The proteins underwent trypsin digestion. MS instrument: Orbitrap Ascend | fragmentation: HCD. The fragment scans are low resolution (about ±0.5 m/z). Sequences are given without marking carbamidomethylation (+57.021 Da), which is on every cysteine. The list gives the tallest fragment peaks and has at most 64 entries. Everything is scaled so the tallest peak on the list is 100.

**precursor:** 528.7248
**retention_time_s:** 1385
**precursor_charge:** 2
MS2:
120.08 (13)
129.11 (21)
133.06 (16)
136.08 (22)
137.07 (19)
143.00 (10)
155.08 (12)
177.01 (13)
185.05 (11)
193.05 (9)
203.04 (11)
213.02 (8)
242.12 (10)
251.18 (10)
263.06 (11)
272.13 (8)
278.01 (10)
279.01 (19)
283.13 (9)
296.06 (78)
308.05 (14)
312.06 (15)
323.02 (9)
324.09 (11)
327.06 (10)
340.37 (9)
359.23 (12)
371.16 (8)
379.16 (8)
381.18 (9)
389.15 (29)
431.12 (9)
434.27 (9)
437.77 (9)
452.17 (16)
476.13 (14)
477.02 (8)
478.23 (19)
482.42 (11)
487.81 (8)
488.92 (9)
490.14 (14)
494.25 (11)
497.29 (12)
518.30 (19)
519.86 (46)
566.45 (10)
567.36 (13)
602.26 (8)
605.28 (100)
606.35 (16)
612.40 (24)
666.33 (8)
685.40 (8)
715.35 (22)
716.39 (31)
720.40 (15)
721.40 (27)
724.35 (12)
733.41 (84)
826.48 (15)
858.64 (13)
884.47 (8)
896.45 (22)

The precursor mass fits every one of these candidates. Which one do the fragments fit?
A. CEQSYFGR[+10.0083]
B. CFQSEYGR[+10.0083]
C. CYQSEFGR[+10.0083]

C fits best. b and y ions matched to peaks: 4 for A, 4 for B and 9 for C.

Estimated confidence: confident, 99%
Peak annotations: [(185.05, "y1"), (242.12, "y2"), (389.15, "y3"), (518.30, "y4"), (605.28, "y5"), (733.41, "y6"), (896.45, "y7"), (324.09, "b2"), (452.17, "b3"), (715.35, "y6-H2O"), (716.39, "y6-NH3"), (434.27, "b3-H2O"), (133.06, "a1"), (296.06, "a2"), (519.86, "prec-H2O++"), (120.08, "imm(F)"), (136.08, "imm(Y)"), (606.35, "y5 M+1")]